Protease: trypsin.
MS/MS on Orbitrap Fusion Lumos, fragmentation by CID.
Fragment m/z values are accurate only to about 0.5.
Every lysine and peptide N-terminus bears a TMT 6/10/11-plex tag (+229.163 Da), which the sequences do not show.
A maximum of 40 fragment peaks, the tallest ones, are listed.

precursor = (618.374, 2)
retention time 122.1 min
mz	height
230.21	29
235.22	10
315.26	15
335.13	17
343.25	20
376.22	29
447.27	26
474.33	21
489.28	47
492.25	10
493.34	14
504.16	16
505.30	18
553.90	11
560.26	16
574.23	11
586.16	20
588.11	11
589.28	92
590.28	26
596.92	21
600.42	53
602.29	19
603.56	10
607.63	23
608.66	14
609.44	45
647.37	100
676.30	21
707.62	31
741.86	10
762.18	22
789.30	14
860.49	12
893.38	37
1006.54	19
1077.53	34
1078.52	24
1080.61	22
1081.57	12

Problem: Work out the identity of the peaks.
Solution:
376.22  y1
447.27  y2
560.26  y3
647.37  y4
893.38  y6
343.25  b1
474.33  b2
589.28  b3
676.30  b4
789.30  b5
860.49  b6
315.26  a1 or y4-H2O²⁺
609.44  parent-H2O²⁺
590.28  b3 isotope

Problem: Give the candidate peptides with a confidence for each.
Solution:
- LMDSIAK [very high, 99%]

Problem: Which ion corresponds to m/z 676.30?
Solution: The peak at m/z 676.30 is the ion b4, which here means the first 4 residues (LMDS), charge 1+.